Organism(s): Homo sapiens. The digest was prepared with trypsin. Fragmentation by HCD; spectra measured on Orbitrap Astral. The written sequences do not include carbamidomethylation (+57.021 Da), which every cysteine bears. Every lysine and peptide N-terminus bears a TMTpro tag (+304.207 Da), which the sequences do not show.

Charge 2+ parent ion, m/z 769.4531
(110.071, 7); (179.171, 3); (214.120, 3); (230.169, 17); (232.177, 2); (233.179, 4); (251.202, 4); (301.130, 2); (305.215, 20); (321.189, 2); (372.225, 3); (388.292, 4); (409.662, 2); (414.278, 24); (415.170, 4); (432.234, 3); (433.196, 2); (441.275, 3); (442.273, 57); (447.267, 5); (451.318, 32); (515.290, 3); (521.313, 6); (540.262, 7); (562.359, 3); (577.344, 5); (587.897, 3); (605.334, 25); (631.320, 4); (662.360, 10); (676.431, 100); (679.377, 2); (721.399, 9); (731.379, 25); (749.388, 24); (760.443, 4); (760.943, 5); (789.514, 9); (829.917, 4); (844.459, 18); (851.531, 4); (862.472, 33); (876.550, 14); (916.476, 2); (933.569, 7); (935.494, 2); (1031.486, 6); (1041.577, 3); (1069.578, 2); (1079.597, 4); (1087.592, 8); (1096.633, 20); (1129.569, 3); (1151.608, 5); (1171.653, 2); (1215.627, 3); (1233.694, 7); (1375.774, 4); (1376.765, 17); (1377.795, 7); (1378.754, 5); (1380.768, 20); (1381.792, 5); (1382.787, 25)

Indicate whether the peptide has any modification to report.
No, none.

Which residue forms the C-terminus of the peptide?
The residue is lysine (K).

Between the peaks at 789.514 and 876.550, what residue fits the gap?
That is a gap of 87.036, so it matches serine (S) (residue mass 87.032).

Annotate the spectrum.
y(1) +K 451.318
y(3) +PQ 676.431
y(4) +L 789.514
y(5) +S 876.550
y(6) +G 933.569
y(7) +Y 1096.633
b(1) +H 442.273
b(2) +Y 605.334
b(3) +G 662.360
b(4) +S 749.388
b(5) +L 862.472
b(7) +PQ 1087.592
y(2)-NH3 562.359
y(7)-NH3 1079.597
b(4)-H2O 731.379
b(5)-H2O 844.459
b(7)-H2O 1069.578
a(1) 414.278
a(2) 577.344
a(4) 721.399
p-H2O(2+) 760.443
p-NH3(2+) 760.943
immonium H 110.071
tag ion 305.215

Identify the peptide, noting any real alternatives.
HYGSLPQK (99%)

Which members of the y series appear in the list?
y1, y3, y4, y5, y6 and y7.